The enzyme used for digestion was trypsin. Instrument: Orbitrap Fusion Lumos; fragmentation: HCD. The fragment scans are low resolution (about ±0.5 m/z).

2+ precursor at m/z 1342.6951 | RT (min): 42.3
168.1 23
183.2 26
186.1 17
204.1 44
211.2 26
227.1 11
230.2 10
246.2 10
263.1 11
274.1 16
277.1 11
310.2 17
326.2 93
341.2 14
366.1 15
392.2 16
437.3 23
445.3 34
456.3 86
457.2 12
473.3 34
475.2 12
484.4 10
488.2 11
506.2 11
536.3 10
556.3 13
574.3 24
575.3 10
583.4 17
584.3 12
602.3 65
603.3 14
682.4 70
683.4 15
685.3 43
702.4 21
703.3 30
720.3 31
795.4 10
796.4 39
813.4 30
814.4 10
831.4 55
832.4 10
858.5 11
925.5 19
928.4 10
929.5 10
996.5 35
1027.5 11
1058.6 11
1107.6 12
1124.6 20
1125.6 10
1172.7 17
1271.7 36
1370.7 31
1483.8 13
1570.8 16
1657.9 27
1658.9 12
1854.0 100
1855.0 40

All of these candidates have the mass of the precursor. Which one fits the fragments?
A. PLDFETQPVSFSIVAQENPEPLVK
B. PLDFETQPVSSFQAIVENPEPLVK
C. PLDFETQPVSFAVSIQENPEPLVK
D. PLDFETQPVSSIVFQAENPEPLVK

PLDFETQPVSSIVFQAENPEPLVK, listed as D.

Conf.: firm, 99%
Peaks accounted for: 246.2 -> y2 +VK | 456.3 -> y4 +PL | 682.4 -> y6 +PE | 796.4 -> y7 +N | 925.5 -> y8 +E | 996.5 -> y9 +A | 1124.6 -> y10 +Q | 1271.7 -> y11 +F | 1370.7 -> y12 +V | 1483.8 -> y13 +I | 1570.8 -> y14 +S | 1657.9 -> y15 +S | 1854.0 -> y17 +PV | 211.2 -> b2 +PL | 326.2 -> b3 +D | 473.3 -> b4 +F | 602.3 -> b5 +E | 703.3 -> b6 +T | 831.4 -> b7 +Q | 928.4 -> b8 +P | 1027.5 -> b9 +V | 341.2 -> y3-H2O | 1107.6 -> y10-NH3 | 685.3 -> b6-H2O | 813.4 -> b7-H2O | 183.2 -> a2 | 445.3 -> a4 | 574.3 -> a5 | 457.2 -> y4 iso1 | 603.3 -> b5 iso1 | 683.4 -> y6 iso1 | 832.4 -> b7 iso1 | 1125.6 -> y10 iso1 | 1658.9 -> y15 iso1 | 1855.0 -> y17 iso1